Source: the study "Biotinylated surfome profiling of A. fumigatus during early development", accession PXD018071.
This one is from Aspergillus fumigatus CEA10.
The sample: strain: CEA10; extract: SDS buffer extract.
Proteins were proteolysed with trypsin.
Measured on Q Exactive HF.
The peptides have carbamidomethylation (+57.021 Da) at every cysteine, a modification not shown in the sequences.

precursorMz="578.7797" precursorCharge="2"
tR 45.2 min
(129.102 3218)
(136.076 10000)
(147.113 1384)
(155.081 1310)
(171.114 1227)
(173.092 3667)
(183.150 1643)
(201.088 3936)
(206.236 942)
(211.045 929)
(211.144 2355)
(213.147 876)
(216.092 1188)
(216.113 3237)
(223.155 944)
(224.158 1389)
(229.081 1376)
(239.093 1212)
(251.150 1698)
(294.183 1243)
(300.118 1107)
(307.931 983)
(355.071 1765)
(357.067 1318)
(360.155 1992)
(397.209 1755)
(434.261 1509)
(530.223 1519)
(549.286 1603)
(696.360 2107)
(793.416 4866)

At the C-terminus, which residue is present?
Lysine, written K.

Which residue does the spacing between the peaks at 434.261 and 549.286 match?
Subtraction gives 115.025, which matches the residue mass of aspartate (D) (115.027).

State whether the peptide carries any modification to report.
Negative.

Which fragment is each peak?
y1-H2O+ at 129.102, immonium Y at 136.076, y1+ at 147.113, a2+ at 173.092, b2+ at 201.088, int PFD at 360.155, y7++ at 397.209, y4+ at 434.261, y5+ at 549.286, y6+ at 696.360, y7+ at 793.416

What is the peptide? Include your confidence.
AEYPFDSTVK
ID confidence: confident
Alternatives: n/a

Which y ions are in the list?
y1, y4, y5, y6 and y7.

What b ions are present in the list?
b2.

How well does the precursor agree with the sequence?
Calculation gives m/z 578.7797, hence an error of 0.0 ppm.